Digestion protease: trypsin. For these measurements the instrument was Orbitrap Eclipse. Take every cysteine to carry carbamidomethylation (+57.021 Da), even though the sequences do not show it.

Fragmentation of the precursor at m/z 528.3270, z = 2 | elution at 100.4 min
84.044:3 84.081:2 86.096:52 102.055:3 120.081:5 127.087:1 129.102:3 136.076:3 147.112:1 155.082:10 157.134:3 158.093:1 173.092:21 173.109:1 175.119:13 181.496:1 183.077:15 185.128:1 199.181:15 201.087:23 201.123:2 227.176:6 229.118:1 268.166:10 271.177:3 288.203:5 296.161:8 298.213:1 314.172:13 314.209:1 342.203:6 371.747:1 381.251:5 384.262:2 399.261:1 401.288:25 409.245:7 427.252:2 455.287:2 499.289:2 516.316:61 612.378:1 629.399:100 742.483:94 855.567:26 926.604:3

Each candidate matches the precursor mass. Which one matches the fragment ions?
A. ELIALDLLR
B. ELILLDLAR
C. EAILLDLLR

The answer is C. Ion types: b and y; matched: 7 for A, 2 for B and 12 for C.

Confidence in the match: 0.99
Annotation: 84.044 -> imm. E-H2O; 86.096 -> imm. L/I; 102.055 -> a1; 157.134 -> internal AI-CO; 158.093 -> y1-NH3; 173.092 -> a2; 175.119 -> y1; 183.077 -> b2-H2O; 185.128 -> internal AI; 199.181 -> internal IL-CO; 201.087 -> b2; 201.123 -> internal LD-CO; 227.176 -> internal IL; 229.118 -> internal LD; 271.177 -> y2-NH3; 288.203 -> y2; 296.161 -> b3-H2O; 298.213 -> internal AIL; 314.172 -> b3; 342.203 -> internal LLD; 371.747 -> y6(2+); 384.262 -> y3-NH3; 399.261 -> a4; 401.288 -> y3; 409.245 -> b4-H2O; 427.252 -> b4; 455.287 -> internal ILLD; 499.289 -> y4-NH3; 516.316 -> y4; 612.378 -> y5-NH3; 629.399 -> y5; 742.483 -> y6; 855.567 -> y7; 926.604 -> y8